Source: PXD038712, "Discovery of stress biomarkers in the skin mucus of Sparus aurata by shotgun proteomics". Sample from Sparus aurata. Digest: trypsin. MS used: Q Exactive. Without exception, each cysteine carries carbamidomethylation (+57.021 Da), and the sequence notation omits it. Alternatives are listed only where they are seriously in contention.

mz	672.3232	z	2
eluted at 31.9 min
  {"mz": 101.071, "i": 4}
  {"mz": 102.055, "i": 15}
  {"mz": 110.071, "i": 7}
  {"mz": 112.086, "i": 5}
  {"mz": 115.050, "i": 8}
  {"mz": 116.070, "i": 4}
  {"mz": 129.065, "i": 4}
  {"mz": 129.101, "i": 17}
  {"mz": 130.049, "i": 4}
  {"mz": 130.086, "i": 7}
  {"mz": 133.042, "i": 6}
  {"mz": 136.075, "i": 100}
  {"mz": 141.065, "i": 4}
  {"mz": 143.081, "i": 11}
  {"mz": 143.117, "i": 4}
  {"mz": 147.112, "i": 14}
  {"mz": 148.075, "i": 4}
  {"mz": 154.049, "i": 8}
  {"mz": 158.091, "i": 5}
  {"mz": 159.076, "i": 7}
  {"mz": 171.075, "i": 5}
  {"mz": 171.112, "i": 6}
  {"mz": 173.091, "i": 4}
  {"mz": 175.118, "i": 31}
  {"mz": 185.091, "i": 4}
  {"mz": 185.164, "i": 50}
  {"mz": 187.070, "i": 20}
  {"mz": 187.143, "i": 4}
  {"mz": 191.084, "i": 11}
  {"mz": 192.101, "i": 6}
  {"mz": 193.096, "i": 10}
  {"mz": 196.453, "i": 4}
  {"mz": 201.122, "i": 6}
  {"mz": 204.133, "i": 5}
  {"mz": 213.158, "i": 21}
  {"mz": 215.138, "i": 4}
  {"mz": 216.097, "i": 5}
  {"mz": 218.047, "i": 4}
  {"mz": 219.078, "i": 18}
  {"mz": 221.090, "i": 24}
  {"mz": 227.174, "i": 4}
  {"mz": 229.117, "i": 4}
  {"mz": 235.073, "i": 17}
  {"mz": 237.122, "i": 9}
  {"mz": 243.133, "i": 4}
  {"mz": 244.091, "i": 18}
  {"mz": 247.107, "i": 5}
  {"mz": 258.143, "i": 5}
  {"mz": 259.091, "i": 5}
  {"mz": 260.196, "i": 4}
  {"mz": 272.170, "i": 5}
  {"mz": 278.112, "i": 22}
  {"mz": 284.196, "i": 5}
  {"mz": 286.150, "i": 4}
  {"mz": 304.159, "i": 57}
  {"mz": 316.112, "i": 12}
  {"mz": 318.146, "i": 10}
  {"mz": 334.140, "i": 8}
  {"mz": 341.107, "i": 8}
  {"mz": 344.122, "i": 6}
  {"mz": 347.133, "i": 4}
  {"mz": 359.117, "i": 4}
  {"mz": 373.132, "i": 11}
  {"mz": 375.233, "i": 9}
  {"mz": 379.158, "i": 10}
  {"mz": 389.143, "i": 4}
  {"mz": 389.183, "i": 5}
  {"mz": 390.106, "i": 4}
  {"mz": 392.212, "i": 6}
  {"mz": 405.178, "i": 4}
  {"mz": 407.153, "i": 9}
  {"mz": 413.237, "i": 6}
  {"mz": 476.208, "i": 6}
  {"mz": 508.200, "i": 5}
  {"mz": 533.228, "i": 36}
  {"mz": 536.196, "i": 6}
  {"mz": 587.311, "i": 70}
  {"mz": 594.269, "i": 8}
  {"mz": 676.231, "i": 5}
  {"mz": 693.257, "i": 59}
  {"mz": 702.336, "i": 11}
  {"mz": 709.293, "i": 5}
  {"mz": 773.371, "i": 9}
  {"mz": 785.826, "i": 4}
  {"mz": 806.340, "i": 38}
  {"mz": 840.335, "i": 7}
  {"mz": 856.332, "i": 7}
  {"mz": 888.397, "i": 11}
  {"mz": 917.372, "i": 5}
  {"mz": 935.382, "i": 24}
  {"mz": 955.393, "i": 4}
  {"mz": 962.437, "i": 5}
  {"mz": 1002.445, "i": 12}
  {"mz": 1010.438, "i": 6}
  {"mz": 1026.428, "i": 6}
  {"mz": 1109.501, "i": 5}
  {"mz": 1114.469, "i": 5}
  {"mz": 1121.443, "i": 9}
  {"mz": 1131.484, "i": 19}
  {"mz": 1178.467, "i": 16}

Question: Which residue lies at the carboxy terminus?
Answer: Arginine (R).

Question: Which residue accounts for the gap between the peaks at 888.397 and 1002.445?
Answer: Subtraction gives 114.048, which matches the residue mass of asparagine (N) (114.043).

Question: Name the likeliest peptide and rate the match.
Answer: LVENDADPDTVR (prob. 0.99)

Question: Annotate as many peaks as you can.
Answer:
- y(1), 175.118
- y(3), 375.233
- y(5), 587.311
- y(6), 702.336
- y(7), 773.371
- y(8), 888.397
- y(9), 1002.445
- y(10), 1131.484
- b(2), 213.158
- y(1)-NH3, 158.091
- a(2), 185.164
- internal-END-H2O, 341.107
- internal-END, 359.117
- imm(E), 102.055
- imm(R-NH3), 112.086